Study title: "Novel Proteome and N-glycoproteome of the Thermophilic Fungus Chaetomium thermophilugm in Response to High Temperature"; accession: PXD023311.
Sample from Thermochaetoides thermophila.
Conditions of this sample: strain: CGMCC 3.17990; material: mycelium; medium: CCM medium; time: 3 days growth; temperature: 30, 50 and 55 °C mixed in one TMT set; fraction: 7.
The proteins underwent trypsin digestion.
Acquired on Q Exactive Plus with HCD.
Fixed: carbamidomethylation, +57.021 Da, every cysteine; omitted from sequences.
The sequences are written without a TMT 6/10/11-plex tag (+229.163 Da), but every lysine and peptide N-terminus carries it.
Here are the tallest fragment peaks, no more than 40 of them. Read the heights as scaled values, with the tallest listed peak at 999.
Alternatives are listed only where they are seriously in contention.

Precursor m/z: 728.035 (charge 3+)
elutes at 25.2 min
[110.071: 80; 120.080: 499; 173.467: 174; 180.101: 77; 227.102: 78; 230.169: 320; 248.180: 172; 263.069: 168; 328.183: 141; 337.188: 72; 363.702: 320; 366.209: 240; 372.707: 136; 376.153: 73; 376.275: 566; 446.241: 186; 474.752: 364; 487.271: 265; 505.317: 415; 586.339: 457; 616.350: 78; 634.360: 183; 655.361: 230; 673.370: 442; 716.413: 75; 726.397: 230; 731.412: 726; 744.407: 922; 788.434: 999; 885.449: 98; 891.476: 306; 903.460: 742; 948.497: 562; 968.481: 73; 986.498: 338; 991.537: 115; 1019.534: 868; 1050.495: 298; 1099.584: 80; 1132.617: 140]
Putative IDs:
1) DAAVSAFGAIM[+15.9949]DGPEEK, probability 90%
Chemical formula: C89[13C]8H154N20[15N]2O32S
Theoretical neutral mass: 2181.1029 Da
Matched intensity: 85%
Residues the ladder does not order: D1-A3
Fragment assignments: 120.080 = immonium F, 227.102 = PE internal, 230.169 = intact tag, 263.069 = M[+15.9949]D internal, 366.209 = y4^2, 376.153 = IM[+15.9949]D internal, 376.275 = y1, 487.271 = b3, 505.317 = y2, 586.339 = b4, 616.350 = y3-H2O, 634.360 = y3, 655.361 = b5-H2O, 673.370 = b5, 716.413 = a6, 726.397 = b6-H2O, 731.412 = y4, 744.407 = b6, 788.434 = y5, 885.449 = y6-H2O, 891.476 = b7, 903.460 = y6, 948.497 = b8, 986.498 = y7-CH4SO, 991.537 = a9, 1019.534 = b9, 1050.495 = y7, 1099.584 = y8-CH4SO, 1132.617 = b10